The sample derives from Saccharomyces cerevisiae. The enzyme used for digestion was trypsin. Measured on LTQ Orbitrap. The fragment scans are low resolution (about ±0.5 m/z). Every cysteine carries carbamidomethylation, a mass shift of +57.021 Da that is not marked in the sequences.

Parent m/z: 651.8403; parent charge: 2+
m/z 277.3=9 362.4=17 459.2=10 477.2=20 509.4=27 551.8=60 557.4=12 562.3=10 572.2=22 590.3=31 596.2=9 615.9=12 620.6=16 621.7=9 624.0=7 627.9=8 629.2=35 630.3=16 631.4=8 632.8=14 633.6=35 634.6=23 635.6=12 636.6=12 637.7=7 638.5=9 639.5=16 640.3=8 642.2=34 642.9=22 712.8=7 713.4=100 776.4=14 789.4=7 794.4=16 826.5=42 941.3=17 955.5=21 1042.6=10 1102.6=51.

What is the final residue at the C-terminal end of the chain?
Lysine [K].

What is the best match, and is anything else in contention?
{"SIFEIGFFTNK": "very strong, 99%"}

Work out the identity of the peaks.
- y4+, 509.4
- y6+ +GF, 713.4
- y7+ +I, 826.5
- y8+ +E, 955.5
- y9+ +F, 1102.6
- y9++, 551.8
- b4+, 477.2
- b5+ +I, 590.3
- b7+ +GF, 794.4
- b9+ +FT, 1042.6
- b4-H2O+, 459.2
- b5-H2O+, 572.2
- b7-H2O+, 776.4